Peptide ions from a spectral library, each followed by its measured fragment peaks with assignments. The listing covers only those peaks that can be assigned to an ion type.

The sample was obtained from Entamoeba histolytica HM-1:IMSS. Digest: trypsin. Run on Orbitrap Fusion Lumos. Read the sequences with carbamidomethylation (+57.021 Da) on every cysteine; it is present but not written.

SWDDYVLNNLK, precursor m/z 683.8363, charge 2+
mz=147.113 int=30 y1, mz=159.092 int=17 W immonium, mz=246.124 int=100 a2, mz=260.197 int=12 y2,
mz=274.119 int=47 b2, mz=342.177 int=11 internal-LNN, mz=357.213 int=25 y3-17, mz=374.240 int=11 y3,
mz=378.167 int=5 internal-DYV, mz=389.146 int=9 b3, mz=394.125 int=14 internal-DDY, mz=471.258 int=18 y4-17,
mz=488.283 int=24 y4, mz=493.194 int=10 internal-DDYV, mz=504.174 int=9 b4, mz=601.367 int=39 y5,
mz=700.434 int=23 y6, mz=863.499 int=20 y7, mz=978.525 int=18 y8, mz=1076.526 int=7 y9-17,
mz=1093.551 int=53 y9
Chance of being right: 99%

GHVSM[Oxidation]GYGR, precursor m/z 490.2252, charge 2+
mz=110.071 int=8 H immonium, mz=112.087 int=2 R-17 immonium, mz=136.075 int=2 Y immonium, mz=158.092 int=2 y1-17,
mz=167.093 int=24 a2, mz=175.119 int=3 y1, mz=195.088 int=100 b2, mz=215.113 int=2 y2-17,
mz=266.161 int=2 a3, mz=276.146 int=4 b3-18, mz=294.156 int=19 b3, mz=381.187 int=2 b4,
mz=429.716 int=3 y8-64^2+, mz=452.227 int=5 y4, mz=458.226 int=9 p-64^2+, mz=461.713 int=3 y8^2+,
mz=535.261 int=6 y5-64, mz=599.260 int=2 y5, mz=622.294 int=53 y6-64, mz=686.291 int=26 y6,
mz=721.362 int=50 y7-64, mz=785.362 int=17 y7
Chance of being right: 99%

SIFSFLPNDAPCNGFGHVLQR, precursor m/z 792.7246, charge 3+
mz=173.128 int=88 a2, mz=175.119 int=24 y1, mz=183.149 int=12 internal-LP-28, mz=185.165 int=7 internal-VL-28,
mz=201.123 int=47 b2, mz=207.113 int=13 internal-FS-28, mz=211.144 int=9 internal-LP, mz=212.103 int=18 internal-PN,
mz=213.160 int=5 internal-VL, mz=217.097 int=7 internal-FS-18, mz=230.077 int=6 internal-ND, mz=233.165 int=10 internal-IF-28,
mz=235.108 int=24 internal-FS, mz=261.159 int=6 internal-IF, mz=301.113 int=4 internal-NDA, mz=303.174 int=13 y2,
mz=327.130 int=44 internal-PND, mz=330.182 int=9 b3-18, mz=348.192 int=16 b3, mz=364.166 int=28 internal-FSF-18,
mz=382.177 int=14 internal-FSF, mz=398.167 int=32 internal-PNDA, mz=416.261 int=19 y3, mz=417.214 int=27 b4-18,
mz=435.225 int=8 b4, mz=515.330 int=11 y4, mz=564.280 int=12 b5-18, mz=634.306 int=5 y11-17^2+,
mz=642.817 int=41 y11^2+, mz=652.389 int=7 y5, mz=678.335 int=21 y12^2+, mz=709.411 int=19 y6,
mz=735.848 int=6 y13^2+, mz=832.387 int=6 y15-18^2+, mz=832.884 int=18 y15-17^2+, mz=841.396 int=76 y15^2+,
mz=856.484 int=7 y7, mz=897.940 int=11 y16^2+, mz=913.503 int=21 y8, mz=1027.545 int=14 y9,
mz=1187.573 int=12 y10, mz=1267.611 int=9 y11-17, mz=1284.626 int=100 y11, mz=1355.662 int=20 y12,
mz=1470.693 int=10 y13, mz=1584.739 int=6 y14, mz=1681.784 int=15 y15
Chance of being right: 99%

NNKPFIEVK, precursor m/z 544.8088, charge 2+
mz=120.081 int=9 F immonium, mz=129.102 int=81 y1-18, mz=130.086 int=21 y1-17, mz=147.113 int=41 y1,
mz=201.098 int=5 a2, mz=201.123 int=5 internal-EV-28, mz=212.067 int=15 b2-17, mz=215.139 int=2 internal-IE-28,
mz=217.133 int=5 internal-PF-28, mz=228.171 int=3 y2-18, mz=229.093 int=17 b2, mz=229.118 int=2 internal-EV,
mz=233.165 int=2 internal-FI-28, mz=243.134 int=2 internal-IE, mz=243.147 int=6 internal-NK, mz=245.128 int=15 internal-PF,
mz=246.181 int=30 y2, mz=261.158 int=5 internal-FI, mz=340.162 int=12 b3-17, mz=342.203 int=2 internal-IEV,
mz=357.188 int=3 b3, mz=357.214 int=10 y3-18, mz=358.213 int=12 internal-PFI, mz=366.718 int=5 y6^2+,
mz=375.224 int=12 y3, mz=390.202 int=2 internal-FIE, mz=430.767 int=3 y7^2+, mz=479.276 int=4 y8-17^2+,
mz=486.307 int=2 internal-KPFI, mz=487.255 int=37 internal-PFIE, mz=487.788 int=4 y8^2+, mz=488.308 int=10 y4,
mz=536.295 int=11 p-17^2+, mz=586.323 int=16 internal-PFIEV, mz=601.308 int=2 b5, mz=635.375 int=8 y5,
mz=697.368 int=2 b6-17, mz=714.411 int=7 y6-18, mz=732.428 int=100 y6, mz=826.413 int=4 b7-17,
mz=843.434 int=8 b7, mz=860.523 int=15 y7, mz=942.508 int=2 b8, mz=974.570 int=2 y8
Chance of being right: 99%